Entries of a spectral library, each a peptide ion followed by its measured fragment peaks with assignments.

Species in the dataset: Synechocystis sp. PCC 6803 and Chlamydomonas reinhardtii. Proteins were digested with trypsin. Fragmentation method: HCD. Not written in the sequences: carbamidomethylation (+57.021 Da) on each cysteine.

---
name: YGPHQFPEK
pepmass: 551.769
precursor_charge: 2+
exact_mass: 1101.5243
data:
  129.102: 45.4  # y1-H2O
  130.086: 41.2  # y1-NH3
  136.076: 69.0  # immonium Y
  147.113: 49.1  # y1
  195.592: 7.6
  207.123: 13.0  # int(PH-CO)
  221.092: 9.2  # b2
  226.263: 24.7
  226.279: 100.0
  227.102: 24.6  # int(PE)
  232.766: 9.1
  235.119: 32.0  # int(PH)
  240.135: 9.8
  249.033: 7.8
  276.155: 9.3  # y2
  292.140: 9.3  # int(GPH)
  351.669: 10.2
  355.196: 9.0  # y3-H2O
  363.174: 9.4  # int(PHQ)
  368.965: 8.7
  373.207: 51.5  # y3
  378.596: 8.4
  393.200: 44.0  # y6^2
  410.651: 8.4
  413.193: 10.9  # int(HQF)
  427.208: 13.2  # a4
  441.726: 73.9  # y7^2
  455.204: 15.4  # b4
  462.600: 7.9
  470.237: 66.5  # y8^2
  472.227: 13.8
  510.244: 11.4  # int(PHQF)
  520.276: 35.7  # y4
  539.268: 9.9
  567.263: 13.4
  583.261: 12.7  # b5
  640.758: 8.2
  648.334: 26.9  # y5
  671.718: 8.7
  685.312: 8.6
  713.308: 12.0  # b6-NH3
  730.328: 57.0  # b6
  736.344: 13.5  # int(PHQFPE)
  752.051: 9.5
  785.392: 42.3  # y6
  882.436: 9.1  # y7
  939.470: 22.2  # y8
  956.423: 16.2  # b8
  1122.569: 8.7
Reliability: 99%

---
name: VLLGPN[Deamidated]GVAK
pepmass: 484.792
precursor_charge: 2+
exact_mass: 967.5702
data:
  129.102: 5.7  # y1-H2O
  130.086: 5.7  # y1-NH3
  155.289: 5.6
  185.165: 100.0  # a2
  199.181: 10.6
  213.160: 52.4  # b2
  218.148: 5.0  # y2
  223.634: 6.0
  226.272: 64.1
  230.962: 5.1
  293.663: 23.6  # y6^2
  347.600: 5.0
  369.176: 5.3  # int(PN[Deamidated]GV)
  374.239: 21.4  # y4
  418.576: 5.4
  421.729: 5.1
  440.212: 7.2  # int(PN[Deamidated]GVA)
  489.267: 20.5  # y5
  539.282: 8.1
  568.308: 11.0
  586.317: 42.1  # y6
  643.339: 57.7  # y7
  739.409: 5.6
  756.421: 71.3  # y8
  869.516: 7.4  # y9
  1004.732: 6.3
Reliability: 99%

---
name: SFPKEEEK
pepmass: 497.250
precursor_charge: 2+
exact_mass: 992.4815
data:
  120.081: 11.6  # immonium F
  129.102: 12.9  # y1-H2O
  130.086: 4.7  # y1-NH3
  136.076: 1.0
  147.113: 8.5  # y1
  162.091: 5.5
  192.493: 1.0
  207.113: 100.0  # a2
  226.155: 7.4  # int(PK)
  226.278: 10.2
  235.108: 5.5  # b2
  240.134: 1.3
  258.144: 3.9  # y2-H2O
  263.357: 1.1
  276.155: 6.2  # y2
  331.671: 1.4  # y5^2
  337.186: 1.3  # int(PKE-H2O)
  355.197: 2.6  # int(PKE)
  364.895: 1.1
  371.191: 2.7  # y6-H2O^2
  380.197: 49.8  # y6^2
  387.187: 3.4  # y3-H2O
  388.135: 1.5  # int(EEE)
  405.197: 3.1  # y3
  415.182: 3.0
  437.107: 1.1
  453.732: 2.9  # y7^2
  456.247: 1.4
  484.239: 8.4  # int(PKEE)
  516.230: 4.5  # y4-H2O
  534.240: 10.0  # y4
  585.286: 1.5
  595.265: 1.3
  613.281: 9.0  # int(PKEEE)
  631.290: 5.6
  662.335: 11.0  # y5
  718.341: 1.2  # b6
  741.376: 6.9  # y6-H2O
  759.386: 70.5  # y6
Reliability: 99%

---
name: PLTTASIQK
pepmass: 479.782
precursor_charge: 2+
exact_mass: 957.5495
data:
  129.102: 11.3  # y1-H2O
  136.076: 10.0
  183.149: 74.6  # a2
  201.123: 17.4  # int(SI)
  203.494: 9.3
  211.144: 15.8  # b2
  226.274: 100.0
  234.680: 9.2
  258.144: 16.5  # y2-NH3
  275.172: 11.7  # y2
  312.191: 11.5  # b3
  388.254: 10.2  # y3
  440.740: 9.0
  445.381: 9.4
  507.413: 9.1
  519.451: 9.8
  546.323: 9.1  # y5
  597.630: 10.0
  647.368: 10.9  # y6
  748.418: 52.6  # y7
  843.488: 13.3  # y8-H2O
  861.503: 24.7  # y8
Reliability: 99%

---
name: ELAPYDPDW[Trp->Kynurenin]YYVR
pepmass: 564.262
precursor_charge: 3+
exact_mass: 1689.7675
data:
  136.076: 14.5  # immonium Y
  146.060: 7.2
  170.169: 7.0
  175.118: 14.0  # y1
  186.279: 6.2
  187.470: 6.7
  197.128: 11.5
  215.138: 17.4  # a2
  226.275: 100.0
  233.128: 14.4
  243.134: 9.3  # b2
  246.073: 7.5
  261.125: 7.3
  274.186: 8.3  # y2
  376.150: 21.2  # int(PYD)
  403.161: 7.6  # int(PDW[Trp->Kynurenin])
  437.248: 13.3  # y3
  447.187: 14.5  # int(APYD)
  600.312: 27.1  # y4
  678.297: 6.8
  778.291: 6.6
  790.390: 17.5  # y5
  905.412: 9.6  # y6
  1002.465: 19.7  # y7
  1185.016: 7.7
  1285.759: 7.9
Reliability: 90%